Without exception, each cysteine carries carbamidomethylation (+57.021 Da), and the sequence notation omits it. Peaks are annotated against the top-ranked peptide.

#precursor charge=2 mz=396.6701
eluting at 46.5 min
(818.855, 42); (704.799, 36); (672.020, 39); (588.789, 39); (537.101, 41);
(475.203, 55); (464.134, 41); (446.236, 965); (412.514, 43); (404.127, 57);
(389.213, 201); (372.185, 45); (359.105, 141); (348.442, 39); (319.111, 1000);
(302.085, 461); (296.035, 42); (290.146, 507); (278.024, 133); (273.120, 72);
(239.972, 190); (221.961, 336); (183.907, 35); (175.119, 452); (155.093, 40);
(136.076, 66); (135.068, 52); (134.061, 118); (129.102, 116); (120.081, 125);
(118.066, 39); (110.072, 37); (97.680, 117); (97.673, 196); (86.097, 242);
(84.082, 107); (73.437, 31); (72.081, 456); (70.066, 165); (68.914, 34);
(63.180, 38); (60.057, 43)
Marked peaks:
72.081,imm V
175.119,y1
273.120,y2-NH3
290.146,y2
319.111,a3
372.185,y3-NH3
389.213,y3
404.127,b4
446.236,y4
Peptide: DCAGVDR
Estimated probability: 98%
PTMs: only the fixed ones
Precursor mass error: +3.1 ppm
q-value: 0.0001
Protein: adenylate cyclase (C3747_12g313, A0A2V2XEI8)
Neutral mass: 791.326 Da

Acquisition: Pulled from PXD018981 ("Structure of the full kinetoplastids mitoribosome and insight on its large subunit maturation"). The study's record names Leishmania tarentolae and Trypanosoma cruzi cruzi. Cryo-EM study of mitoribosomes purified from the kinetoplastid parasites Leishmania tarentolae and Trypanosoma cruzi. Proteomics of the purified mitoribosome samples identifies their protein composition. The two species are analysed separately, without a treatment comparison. Digestion of the proteins employed trypsin. Which instrument and fragmentation? Q Exactive and HCD.